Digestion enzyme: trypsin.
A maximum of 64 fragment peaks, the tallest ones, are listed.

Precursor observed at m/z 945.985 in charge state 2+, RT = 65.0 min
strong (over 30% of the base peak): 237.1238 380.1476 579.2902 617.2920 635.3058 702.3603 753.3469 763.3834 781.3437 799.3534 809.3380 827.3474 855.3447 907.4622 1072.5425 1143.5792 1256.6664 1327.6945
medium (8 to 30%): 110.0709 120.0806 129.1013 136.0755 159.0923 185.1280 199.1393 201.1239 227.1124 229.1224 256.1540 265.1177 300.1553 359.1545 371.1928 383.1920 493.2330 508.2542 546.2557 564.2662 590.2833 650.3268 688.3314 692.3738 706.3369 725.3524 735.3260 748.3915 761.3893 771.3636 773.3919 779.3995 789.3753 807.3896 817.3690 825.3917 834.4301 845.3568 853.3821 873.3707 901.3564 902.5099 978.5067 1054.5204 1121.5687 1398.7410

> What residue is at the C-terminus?
Phenylalanine (F)

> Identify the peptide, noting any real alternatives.
TYDLAAIAPTTAHALSGAF
Estimated probability: 99%

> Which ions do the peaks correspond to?
1072.5425 y11+, 1143.5792 y12+, 380.1476 b3+, 617.2920 b6-H2O+, 635.3058 b6+, 1327.6945 y14+, 1256.6664 y13+, 579.2902 PTTAHA internal, 702.3603 y7+, 237.1238 y2+, 546.2557 b5-H2O+, 564.2662 b5+, 1398.7410 y15+, 110.0709 H immonium, 136.0755 Y immonium, 371.1928 DLAA internal, 300.1553 DLA internal, 265.1177 b2+, 508.2542 PTTAH internal, 120.0806 F immonium, 1054.5204 y11-H2O+, 748.3915 b7+, 493.2330 b4+, 773.3919 y8+

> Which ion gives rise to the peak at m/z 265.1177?
It is b2+ at m/z 265.1177: the first 2 residues (TY), charge 1+.

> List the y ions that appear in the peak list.
y2, y7, y8, y11, y12, y13, y14 and y15.